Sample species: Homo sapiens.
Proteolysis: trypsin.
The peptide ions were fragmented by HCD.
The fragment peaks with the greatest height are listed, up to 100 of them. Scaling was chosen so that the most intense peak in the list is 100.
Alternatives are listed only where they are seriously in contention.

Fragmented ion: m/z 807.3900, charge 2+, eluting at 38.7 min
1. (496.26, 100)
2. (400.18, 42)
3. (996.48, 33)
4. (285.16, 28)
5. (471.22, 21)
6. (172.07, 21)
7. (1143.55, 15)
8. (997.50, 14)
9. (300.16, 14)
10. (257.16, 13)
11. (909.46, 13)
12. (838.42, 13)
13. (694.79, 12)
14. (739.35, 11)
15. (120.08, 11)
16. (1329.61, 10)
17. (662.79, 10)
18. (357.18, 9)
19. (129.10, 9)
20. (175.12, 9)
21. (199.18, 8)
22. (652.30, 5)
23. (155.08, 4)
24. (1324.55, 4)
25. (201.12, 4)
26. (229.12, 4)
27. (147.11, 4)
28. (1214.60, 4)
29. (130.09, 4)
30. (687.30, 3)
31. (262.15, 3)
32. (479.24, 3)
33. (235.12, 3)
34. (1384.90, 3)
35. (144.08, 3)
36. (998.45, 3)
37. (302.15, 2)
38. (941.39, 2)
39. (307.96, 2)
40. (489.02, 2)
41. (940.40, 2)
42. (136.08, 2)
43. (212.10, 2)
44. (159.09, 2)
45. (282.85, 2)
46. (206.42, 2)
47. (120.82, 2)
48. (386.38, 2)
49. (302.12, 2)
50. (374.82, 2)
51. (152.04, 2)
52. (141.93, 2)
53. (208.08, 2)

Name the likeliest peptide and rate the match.
(+43.01)-GALDAFSAVQDPHSR, 0.99

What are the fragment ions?
immonium F at 120.08, a2+ at 144.08, b2+ at 172.07, y1+ at 175.12, int LD-CO at 201.12, int LD at 229.12, int PH at 235.12, a3+ at 257.16, y2+ at 262.15, b3+ at 285.16, int ALD at 300.16, b4+ at 400.18, b5+ at 471.22, y4-NH3+ at 479.24, y4+ at 496.26, b7-H2O+ at 687.30, y6+ at 739.35, y7+ at 838.42, y8+ at 909.46, y9+ at 996.48, y10+ at 1143.55, y11+ at 1214.60, y12+ at 1329.61